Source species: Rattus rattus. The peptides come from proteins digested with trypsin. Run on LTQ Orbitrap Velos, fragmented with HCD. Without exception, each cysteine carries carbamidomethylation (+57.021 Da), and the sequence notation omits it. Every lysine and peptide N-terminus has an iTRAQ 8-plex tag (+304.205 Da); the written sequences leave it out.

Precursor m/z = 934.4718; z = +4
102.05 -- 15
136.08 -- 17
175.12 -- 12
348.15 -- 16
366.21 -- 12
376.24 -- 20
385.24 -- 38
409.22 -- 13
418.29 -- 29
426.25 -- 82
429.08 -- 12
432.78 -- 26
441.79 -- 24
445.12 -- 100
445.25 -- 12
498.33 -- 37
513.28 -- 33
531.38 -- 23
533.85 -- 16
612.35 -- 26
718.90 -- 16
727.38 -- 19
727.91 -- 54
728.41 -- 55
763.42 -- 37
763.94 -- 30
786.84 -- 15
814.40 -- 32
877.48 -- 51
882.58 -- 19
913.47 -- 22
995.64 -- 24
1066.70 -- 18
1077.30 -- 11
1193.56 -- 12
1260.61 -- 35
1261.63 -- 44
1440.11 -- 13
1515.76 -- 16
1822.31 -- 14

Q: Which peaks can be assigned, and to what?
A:
* 175.12 = y1
* 426.25 = y4
* 513.28 = y5
* 612.35 = y6
* 727.38 = y7
* 814.40 = y8
* 913.47 = y9
* 1260.61 = y12
* 418.29 = b1
* 531.38 = b2
* 385.24 = b4++
* 882.58 = b5
* 441.79 = b5++
* 995.64 = b6
* 498.33 = b6++
* 1066.70 = b7
* 533.85 = b7++
* 727.91 = b11++
* 763.42 = b12++
* 877.48 = b14++
* 409.22 = y4-NH3
* 376.24 = b4-H2O++
* 432.78 = b5-H2O++
* 718.90 = b11-H2O++
* 348.15 = internal-PSY
* 102.05 = E immonium
* 136.08 = Y immonium
* 728.41 = b11++ iso1
* 763.94 = b12++ iso1
* 1261.63 = y12 iso1

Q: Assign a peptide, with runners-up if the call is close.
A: ILHTLLASGEDALDFTQESEPSYVSDVSPPGR
Posterior probability: 99%
Competing matches: none close

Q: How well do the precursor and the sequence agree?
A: Against the calculated m/z of 934.4730, the error is -1.3 ppm.